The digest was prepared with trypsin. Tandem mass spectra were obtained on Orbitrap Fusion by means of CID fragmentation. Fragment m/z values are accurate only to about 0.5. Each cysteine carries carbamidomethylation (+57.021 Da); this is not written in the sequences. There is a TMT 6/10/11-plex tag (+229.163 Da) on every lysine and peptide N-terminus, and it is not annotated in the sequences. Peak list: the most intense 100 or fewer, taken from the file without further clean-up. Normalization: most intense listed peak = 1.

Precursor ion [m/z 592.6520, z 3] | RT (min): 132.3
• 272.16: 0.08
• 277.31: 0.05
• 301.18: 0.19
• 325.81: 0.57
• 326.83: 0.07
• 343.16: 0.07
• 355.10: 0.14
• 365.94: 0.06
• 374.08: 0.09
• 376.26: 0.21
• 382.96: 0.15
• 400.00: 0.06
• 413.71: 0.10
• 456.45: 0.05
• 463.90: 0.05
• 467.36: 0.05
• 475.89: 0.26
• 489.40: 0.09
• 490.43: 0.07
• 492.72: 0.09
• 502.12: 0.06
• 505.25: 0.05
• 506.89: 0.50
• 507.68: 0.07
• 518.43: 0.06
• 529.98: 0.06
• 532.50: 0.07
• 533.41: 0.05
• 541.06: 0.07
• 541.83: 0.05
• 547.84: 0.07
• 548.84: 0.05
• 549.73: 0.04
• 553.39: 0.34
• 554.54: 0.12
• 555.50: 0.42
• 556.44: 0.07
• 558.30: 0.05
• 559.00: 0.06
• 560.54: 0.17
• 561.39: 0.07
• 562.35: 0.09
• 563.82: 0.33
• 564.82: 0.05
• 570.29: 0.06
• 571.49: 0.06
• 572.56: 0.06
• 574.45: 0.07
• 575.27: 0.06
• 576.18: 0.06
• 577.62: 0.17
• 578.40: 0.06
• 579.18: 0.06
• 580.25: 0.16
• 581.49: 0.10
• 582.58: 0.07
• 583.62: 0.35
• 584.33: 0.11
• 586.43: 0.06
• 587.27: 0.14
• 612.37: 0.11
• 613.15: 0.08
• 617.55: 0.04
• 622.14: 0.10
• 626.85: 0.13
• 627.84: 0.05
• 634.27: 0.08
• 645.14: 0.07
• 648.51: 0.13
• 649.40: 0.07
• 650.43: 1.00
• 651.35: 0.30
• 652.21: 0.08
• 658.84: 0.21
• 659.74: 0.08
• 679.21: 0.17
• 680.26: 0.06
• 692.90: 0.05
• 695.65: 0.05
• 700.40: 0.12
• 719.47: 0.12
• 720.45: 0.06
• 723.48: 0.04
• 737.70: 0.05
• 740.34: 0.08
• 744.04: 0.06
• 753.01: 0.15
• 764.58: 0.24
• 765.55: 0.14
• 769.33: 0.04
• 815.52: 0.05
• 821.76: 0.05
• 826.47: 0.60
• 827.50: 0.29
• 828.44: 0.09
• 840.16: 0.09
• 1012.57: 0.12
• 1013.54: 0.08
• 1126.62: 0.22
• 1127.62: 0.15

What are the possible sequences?
TYQGFWNPPLAPR
Confidence in the match: high, 99%
Also possible: none

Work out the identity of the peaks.
y(6)+ (650.43) | b(5)+ (826.47) | y(6)++ (325.81) | b(6)++ (506.89) | y(5)+ (553.39) | b(7)++ (563.82) | y(6)+ M+1 (651.35) | b(5)+ M+1 (827.50) | y(8)++ (475.89) | y(7)+ (764.58) | b(7)+ (1126.62) | b(7)+ M+1 (1127.62) | b(11)++ (753.01) | y(7)++ (382.96) | y(7)+ M+1 (765.55) | b(6)+ (1012.57) | y(5)+ M+1 (554.54) | b(8)++ (612.37) | b(6)+ M+1 (1013.54) | y(2)+ (272.16) | y(3)+ (343.16) | y(4)+ (456.45) | y(12)++ (723.48)

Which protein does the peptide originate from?
Receptor-type tyrosine-protein phosphatase kappa (PTPRK, Q15262), residues 692 to 704.

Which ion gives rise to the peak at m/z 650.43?
m/z 650.43 represents y(6)+, namely the last 6 residues (PPLAPR), charge 1+.

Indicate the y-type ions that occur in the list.
y2, y3, y4, y5, y6, y7, y8 and y12.

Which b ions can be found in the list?
b5, b6, b7, b8 and b11.